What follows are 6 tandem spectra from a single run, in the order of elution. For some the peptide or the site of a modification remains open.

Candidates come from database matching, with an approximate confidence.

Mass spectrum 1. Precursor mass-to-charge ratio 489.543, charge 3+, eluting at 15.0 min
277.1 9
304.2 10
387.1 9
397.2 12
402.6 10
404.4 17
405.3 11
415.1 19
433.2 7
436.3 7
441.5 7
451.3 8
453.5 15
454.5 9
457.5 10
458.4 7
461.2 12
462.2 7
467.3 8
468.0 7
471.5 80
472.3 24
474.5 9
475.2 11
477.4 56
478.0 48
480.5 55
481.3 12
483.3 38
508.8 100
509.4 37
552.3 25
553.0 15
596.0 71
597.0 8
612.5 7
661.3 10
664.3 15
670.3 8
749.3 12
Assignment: not identified

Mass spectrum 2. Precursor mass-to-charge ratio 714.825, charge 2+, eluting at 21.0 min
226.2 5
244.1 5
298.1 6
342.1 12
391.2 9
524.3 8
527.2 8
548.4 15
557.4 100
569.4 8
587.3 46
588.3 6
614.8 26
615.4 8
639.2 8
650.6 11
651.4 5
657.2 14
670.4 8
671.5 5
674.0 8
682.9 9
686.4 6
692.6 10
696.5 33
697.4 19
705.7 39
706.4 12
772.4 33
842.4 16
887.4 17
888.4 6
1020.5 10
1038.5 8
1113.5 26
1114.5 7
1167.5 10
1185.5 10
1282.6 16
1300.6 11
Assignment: EADPEDGKPVM[+15.9949]D[-18.0106]K 90%
Chemical formula: C59H93N15O24S; Cleavages seen: 9 of 12; Order taken from the database: P4-E5, G7-K8, P9-V10
Fragment annotation:
226.2 5 y2-H2O
244.1 5 y2
298.1 6 b3-H2O
342.1 12 unknown
391.2 9 y3
524.3 8 b5-H2O
527.2 8 unknown
548.4 15 y10-H2O++
557.4 100 y10++
569.4 8 y5-H2O
587.3 46 y5
588.3 6 y5 13C
614.8 26 y11++
615.4 8 unknown
639.2 8 b6-H2O
650.6 11 y12++
651.4 5 unknown
657.2 14 b6
670.4 8 unknown
671.5 5 unknown
674.0 8 unknown
682.9 9 unknown
686.4 6 unknown
692.6 10 unknown
696.5 33 unknown
697.4 19 unknown
705.7 39 p-H2O++
706.4 12 unknown
772.4 33 y7
842.4 16 b8
887.4 17 y8
888.4 6 y8 13C
1020.5 10 b10-H2O
1038.5 8 b10
1113.5 26 y10
1114.5 7 y10 13C
1167.5 10 b11-H2O
1185.5 10 b11
1282.6 16 b12
1300.6 11 unknown

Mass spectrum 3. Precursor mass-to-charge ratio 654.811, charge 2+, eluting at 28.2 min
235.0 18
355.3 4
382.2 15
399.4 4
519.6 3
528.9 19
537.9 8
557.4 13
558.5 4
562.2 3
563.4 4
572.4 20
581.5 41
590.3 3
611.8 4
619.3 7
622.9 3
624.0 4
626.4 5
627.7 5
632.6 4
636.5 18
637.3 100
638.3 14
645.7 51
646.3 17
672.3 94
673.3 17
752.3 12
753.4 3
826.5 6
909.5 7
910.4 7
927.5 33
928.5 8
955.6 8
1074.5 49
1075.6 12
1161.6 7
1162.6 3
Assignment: RLEGTDPGTFSE 99%
Chemical formula: C55H85N15O22; Cleavages seen: 7 of 11; Order taken from the database: R1-E3, G4-T5, P7-G8
Fragment annotation:
235.0 18 y2
355.3 4 unknown
382.2 15 y3
399.4 4 b3
519.6 3 unknown
528.9 19 b10-H2O++
537.9 8 b10++
557.4 13 b5
558.5 4 b5 13C
562.2 3 unknown
563.4 4 unknown
572.4 20 b11-H2O++
581.5 41 b11++
590.3 3 unknown
611.8 4 unknown
619.3 7 y6-H2O
622.9 3 unknown
624.0 4 unknown
626.4 5 unknown
627.7 5 unknown
632.6 4 unknown
636.5 18 unknown
637.3 100 y6
638.3 14 y6 13C
645.7 51 p-H2O++
646.3 17 unknown
672.3 94 b6
673.3 17 b6 13C
752.3 12 y7
753.4 3 y7 13C
826.5 6 b8
909.5 7 b9-H2O
910.4 7 unknown
927.5 33 b9
928.5 8 b9 13C
955.6 8 unknown
1074.5 49 b10
1075.6 12 b10 13C
1161.6 7 b11
1162.6 3 b11 13C

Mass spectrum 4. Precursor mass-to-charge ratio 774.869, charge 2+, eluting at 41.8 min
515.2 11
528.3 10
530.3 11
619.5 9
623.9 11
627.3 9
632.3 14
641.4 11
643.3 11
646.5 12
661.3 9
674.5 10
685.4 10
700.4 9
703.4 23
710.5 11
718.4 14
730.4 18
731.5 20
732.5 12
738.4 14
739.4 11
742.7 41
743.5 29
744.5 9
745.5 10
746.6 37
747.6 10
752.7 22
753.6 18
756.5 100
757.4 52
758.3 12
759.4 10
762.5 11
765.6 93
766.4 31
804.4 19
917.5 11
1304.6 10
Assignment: EFEED[-18.0106]LTGIDDRK 20%; else EFEE[-18.0106]DLTGIDDRK 10%; else EFE[-18.0106]EDLTGIDDRK 10%
The site of the modification is ambiguous.
Fragment annotation, assuming the first:
515.2 11 unknown
528.3 10 unknown
530.3 11 unknown
619.5 9 unknown
623.9 11 unknown
627.3 9 unknown
632.3 14 b5
641.4 11 unknown
643.3 11 unknown
646.5 12 y5
661.3 9 unknown
674.5 10 unknown
685.4 10 y6-H2O
700.4 9 unknown
703.4 23 y6
710.5 11 y12++
718.4 14 unknown
730.4 18 unknown
731.5 20 unknown
732.5 12 unknown
738.4 14 unknown
739.4 11 unknown
742.7 41 unknown
743.5 29 unknown
744.5 9 unknown
745.5 10 b6
746.6 37 unknown
747.6 10 unknown
752.7 22 unknown
753.6 18 unknown
756.5 100 unknown
757.4 52 unknown
758.3 12 unknown
759.4 10 unknown
762.5 11 unknown
765.6 93 p-H2O++
766.4 31 unknown
804.4 19 y7
917.5 11 y8
1304.6 10 unknown

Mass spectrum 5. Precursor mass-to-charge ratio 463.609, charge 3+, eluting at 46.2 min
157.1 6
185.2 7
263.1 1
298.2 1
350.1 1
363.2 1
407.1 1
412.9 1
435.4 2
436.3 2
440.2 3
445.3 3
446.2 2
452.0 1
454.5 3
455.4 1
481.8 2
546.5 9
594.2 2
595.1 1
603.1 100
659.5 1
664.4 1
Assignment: ALLD[-18.0106]GLALNTHLR 30%; else ALLDGLALNT[-18.0106]HLR 5%
The site of the modification is ambiguous.
Fragment annotation, assuming the first:
157.1 6 unknown
185.2 7 b2
263.1 1 unknown
298.2 1 unknown
350.1 1 unknown
363.2 1 unknown
407.1 1 unknown
412.9 1 unknown
435.4 2 unknown
436.3 2 unknown
440.2 3 y12+++
445.3 3 unknown
446.2 2 unknown
452.0 1 unknown
454.5 3 unknown
455.4 1 unknown
481.8 2 unknown
546.5 9 y10++
594.2 2 unknown
595.1 1 unknown
603.1 100 y11++
659.5 1 unknown
664.4 1 unknown

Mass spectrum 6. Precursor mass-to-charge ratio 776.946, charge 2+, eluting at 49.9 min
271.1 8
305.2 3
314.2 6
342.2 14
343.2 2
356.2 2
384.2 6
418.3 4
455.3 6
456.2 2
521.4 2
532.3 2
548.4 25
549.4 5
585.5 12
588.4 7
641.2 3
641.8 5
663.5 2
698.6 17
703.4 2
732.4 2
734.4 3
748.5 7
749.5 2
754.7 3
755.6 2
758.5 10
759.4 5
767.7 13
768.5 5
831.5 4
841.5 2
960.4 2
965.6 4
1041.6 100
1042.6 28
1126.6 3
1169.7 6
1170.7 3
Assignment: [+42.0106]-DLLKPIQDVNSLR 85%
Chemical formula: C68H117N19O22; Cleavages seen: 7 of 12; Order taken from the database: P5-I6, V9-R13
Fragment annotation:
271.1 8 b2
305.2 3 unknown
314.2 6 unknown
342.2 14 unknown
343.2 2 unknown
356.2 2 a3
384.2 6 b3
418.3 4 unknown
455.3 6 unknown
456.2 2 unknown
521.4 2 y9++
532.3 2 unknown
548.4 25 unknown
549.4 5 unknown
585.5 12 y10++
588.4 7 y5
641.2 3 unknown
641.8 5 y11++
663.5 2 unknown
698.6 17 y12++
703.4 2 y6
732.4 2 unknown
734.4 3 unknown
748.5 7 unknown
749.5 2 unknown
754.7 3 unknown
755.6 2 unknown
758.5 10 unknown
759.4 5 unknown
767.7 13 p-H2O++
768.5 5 unknown
831.5 4 y7
841.5 2 unknown
960.4 2 unknown
965.6 4 b8
1041.6 100 y9
1042.6 28 y9 13C
1126.6 3 unknown
1169.7 6 y10
1170.7 3 y10 13C

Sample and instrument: The measurements used Orbitrap Fusion ETD as the mass spectrometer and CID for fragmentation. Low-resolution MS/MS; allow 0.5 m/z on fragment masses. These are synthetic peptides, not a digest.